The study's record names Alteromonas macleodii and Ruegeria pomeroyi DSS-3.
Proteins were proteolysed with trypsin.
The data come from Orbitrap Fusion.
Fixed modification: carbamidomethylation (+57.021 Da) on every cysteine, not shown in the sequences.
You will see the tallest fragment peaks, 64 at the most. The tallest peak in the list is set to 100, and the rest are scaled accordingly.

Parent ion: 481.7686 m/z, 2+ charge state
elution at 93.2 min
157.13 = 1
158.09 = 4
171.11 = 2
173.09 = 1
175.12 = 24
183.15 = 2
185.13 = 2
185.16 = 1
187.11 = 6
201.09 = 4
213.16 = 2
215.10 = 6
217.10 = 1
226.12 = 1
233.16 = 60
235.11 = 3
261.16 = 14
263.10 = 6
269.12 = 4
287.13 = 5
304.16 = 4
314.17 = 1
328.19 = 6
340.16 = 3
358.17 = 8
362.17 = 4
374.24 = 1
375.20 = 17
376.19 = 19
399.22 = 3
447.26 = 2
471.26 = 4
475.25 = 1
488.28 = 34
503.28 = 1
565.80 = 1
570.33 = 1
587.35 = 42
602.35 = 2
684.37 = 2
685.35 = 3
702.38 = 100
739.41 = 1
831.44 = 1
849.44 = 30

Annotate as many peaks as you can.
- 175.12: y1
- 304.16: y2
- 375.20: y3
- 488.28: y4
- 587.35: y5
- 702.38: y6
- 849.44: y7
- 261.16: b2
- 376.19: b3
- 475.25: b4
- 158.09: y1-17
- 287.13: y2-17
- 471.26: y4-17
- 684.37: y6-18
- 685.35: y6-17
- 831.44: y7-18
- 358.17: b3-18
- 570.33: b5-18
- 233.16: a2
- 447.26: a4
- 157.13: int(LA-28)
- 173.09: int(AE-28)
- 185.13: int(LA)
- 185.16: int(VL-28)
- 187.11: int(DV-28)
- 201.09: int(AE)
- 213.16: int(VL)
- 215.10: int(DV)
- 235.11: int(FD-28)
- 263.10: int(FD)
- 314.17: int(LAE)
- 328.19: int(DVL)
- 362.17: int(FDV)
- 399.22: int(DVLA)

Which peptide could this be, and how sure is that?
LFDVLAER
Match probability: 99%
Further peaks fit a co-eluting peptide: TPLYDLHVELGGK [z=3] - y4 374.24, y5 503.28, y6 602.35, y7 739.41